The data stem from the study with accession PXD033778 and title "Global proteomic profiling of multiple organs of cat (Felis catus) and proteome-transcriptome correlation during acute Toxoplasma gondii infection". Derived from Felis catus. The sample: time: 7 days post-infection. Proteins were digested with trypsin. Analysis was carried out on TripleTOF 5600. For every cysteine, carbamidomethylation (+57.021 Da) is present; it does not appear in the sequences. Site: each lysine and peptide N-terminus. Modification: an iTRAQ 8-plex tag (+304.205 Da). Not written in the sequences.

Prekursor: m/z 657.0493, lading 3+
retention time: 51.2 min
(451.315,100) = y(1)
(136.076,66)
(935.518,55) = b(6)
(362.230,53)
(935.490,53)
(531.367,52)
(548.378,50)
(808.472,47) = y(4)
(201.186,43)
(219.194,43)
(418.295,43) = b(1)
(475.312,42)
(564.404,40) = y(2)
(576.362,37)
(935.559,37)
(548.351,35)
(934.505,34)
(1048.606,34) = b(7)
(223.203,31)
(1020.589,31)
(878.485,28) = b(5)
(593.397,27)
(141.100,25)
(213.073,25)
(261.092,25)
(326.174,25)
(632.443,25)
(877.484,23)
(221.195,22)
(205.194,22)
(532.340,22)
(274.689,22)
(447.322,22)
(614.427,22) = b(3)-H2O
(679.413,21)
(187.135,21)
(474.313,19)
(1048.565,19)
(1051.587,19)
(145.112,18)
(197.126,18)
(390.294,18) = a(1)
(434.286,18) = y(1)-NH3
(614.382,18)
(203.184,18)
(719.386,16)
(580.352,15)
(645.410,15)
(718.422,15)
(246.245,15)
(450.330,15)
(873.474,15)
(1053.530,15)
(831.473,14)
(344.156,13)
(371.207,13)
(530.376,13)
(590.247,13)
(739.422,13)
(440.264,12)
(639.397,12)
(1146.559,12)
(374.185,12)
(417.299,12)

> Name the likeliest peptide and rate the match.
ILTMDGLIEDIK (confidence 99%)

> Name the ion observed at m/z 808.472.
The peak at m/z 808.472 belongs to y(4), i.e. the last 4 residues (EDIK), charge 1+.

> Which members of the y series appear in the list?
y1, y2 and y4.

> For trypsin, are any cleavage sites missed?
None.